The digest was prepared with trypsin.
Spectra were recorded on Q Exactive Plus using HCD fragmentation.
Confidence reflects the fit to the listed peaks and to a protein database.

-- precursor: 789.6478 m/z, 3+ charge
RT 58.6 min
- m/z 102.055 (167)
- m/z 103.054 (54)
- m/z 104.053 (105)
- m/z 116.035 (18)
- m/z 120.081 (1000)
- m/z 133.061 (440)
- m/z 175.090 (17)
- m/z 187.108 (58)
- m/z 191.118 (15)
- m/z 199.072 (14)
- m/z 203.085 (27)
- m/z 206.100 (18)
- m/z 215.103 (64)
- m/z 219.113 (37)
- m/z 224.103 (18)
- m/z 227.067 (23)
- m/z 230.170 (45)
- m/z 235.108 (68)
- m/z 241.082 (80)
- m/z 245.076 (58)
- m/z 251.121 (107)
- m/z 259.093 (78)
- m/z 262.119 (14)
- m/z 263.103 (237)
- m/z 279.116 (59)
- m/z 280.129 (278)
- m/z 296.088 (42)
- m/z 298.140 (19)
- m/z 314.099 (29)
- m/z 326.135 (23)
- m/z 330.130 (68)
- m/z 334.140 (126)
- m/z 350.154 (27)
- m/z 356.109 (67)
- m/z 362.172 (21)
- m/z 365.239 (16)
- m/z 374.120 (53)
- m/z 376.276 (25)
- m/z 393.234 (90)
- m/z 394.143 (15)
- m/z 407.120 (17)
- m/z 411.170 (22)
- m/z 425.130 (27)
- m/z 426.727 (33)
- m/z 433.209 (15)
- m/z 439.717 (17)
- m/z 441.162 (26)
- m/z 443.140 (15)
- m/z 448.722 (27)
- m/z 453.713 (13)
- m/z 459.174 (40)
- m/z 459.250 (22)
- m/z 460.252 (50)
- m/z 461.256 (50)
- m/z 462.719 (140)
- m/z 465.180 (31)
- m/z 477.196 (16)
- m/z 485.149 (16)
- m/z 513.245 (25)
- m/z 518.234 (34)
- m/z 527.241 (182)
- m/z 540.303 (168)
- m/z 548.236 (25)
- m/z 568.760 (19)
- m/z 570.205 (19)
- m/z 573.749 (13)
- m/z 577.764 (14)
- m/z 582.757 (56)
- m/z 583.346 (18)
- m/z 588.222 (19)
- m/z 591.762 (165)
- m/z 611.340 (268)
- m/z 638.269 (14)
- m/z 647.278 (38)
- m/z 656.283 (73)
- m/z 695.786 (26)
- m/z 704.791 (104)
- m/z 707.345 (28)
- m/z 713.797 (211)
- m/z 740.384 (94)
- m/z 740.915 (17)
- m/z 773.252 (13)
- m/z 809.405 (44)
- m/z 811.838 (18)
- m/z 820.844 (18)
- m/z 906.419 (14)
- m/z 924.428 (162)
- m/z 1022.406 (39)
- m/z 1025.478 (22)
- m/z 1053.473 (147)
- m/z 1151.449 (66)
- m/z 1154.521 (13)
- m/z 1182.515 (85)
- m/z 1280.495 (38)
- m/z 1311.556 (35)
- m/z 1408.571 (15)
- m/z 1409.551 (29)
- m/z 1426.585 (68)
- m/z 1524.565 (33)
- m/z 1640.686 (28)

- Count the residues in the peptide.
  It contains 17 residues.

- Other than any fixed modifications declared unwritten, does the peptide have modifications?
  Yes. Present: a TMT 6/10/11-plex tag on the N-terminus and phosphorylation on S5.

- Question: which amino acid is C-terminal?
  N, that is, asparagine.

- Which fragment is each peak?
  102.055: E immonium
104.053: M immonium
116.035: y1-NH3
120.081: F immonium
133.061: y1
175.090: internal AM-CO
187.108: internal DV-CO
191.118: internal FA-CO
203.085: internal AM
215.103: internal DV
219.113: internal FA
227.067: internal DE-H2O
230.170: cleaved tag
241.082: internal EE-H2O
245.076: internal DE
251.121: internal MF-CO
259.093: internal EE
262.119: y2-H2O
263.103: y2-NH3
279.116: internal MF
280.129: y2
330.130: internal DVD
334.140: internal DFA
350.154: internal FAM
356.109: internal DEE-H2O
362.172: internal VDF
365.239: a1
374.120: internal DEE
393.234: b1
394.143: y3-NH3
411.170: y3
433.209: internal VDFA
459.174: internal EDVD
465.180: y4-NH3
477.196: internal DVDF
540.303: b2
583.346: a3
611.340: b3
740.384: b4
809.405: b5-H3PO4
924.428: b6-H3PO4
1022.406: b6
1053.473: b7-H3PO4
1151.449: b7
1182.515: b8-H3PO4
1280.495: b8
1311.556: b9-H3PO4
1426.585: b10-H3PO4
1524.565: b10
1640.686: b12-H3PO4

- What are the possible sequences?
  (+229.16)-YFAES(+79.97)DEEEDVDFAMFN, confident

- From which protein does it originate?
  DNA topoisomerase 2-beta (Top2b, Q64511), residues 1596 to 1612.